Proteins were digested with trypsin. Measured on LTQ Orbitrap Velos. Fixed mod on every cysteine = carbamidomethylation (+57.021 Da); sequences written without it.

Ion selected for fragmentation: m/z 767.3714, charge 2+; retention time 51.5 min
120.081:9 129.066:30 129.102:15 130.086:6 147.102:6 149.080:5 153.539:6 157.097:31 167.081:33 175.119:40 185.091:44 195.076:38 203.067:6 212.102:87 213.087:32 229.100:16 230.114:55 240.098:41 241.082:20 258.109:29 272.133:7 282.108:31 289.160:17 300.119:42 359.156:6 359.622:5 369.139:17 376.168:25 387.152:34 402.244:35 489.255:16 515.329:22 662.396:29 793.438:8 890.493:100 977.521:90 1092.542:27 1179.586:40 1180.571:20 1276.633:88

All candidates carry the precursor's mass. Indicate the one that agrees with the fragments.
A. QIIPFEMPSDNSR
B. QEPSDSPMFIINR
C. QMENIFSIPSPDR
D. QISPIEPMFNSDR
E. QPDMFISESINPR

B, that is, QEPSDSPMFIINR. Matching the b and y ions to the spectrum gives 1 for A, 12 for B, 1 for C, 1 for D and 1 for E.

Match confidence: very strong, 99%
Fragment ions: 120.081 = Imm-F, 157.097 = int. PS-CO, 167.081 = int. PS-H2O, 175.119 = y1+, 185.091 = int. PS, 203.067 = int. SD, 229.100 = int. PM, 230.114 = a2+, 240.098 = b2-H2O+, 241.082 = b2-NH3+, 258.109 = b2+, 272.133 = y2-NH3+, 282.108 = int. PSD-H2O, 289.160 = y2+, 300.119 = int. PSD, 376.168 = int. PMF, 387.152 = int. PSDS, 402.244 = y3+, 489.255 = int. PMFI, 515.329 = y4+, 662.396 = y5+, 793.438 = y6+, 890.493 = y7+, 977.521 = y8+, 1092.542 = y9+, 1179.586 = y10+, 1276.633 = y11+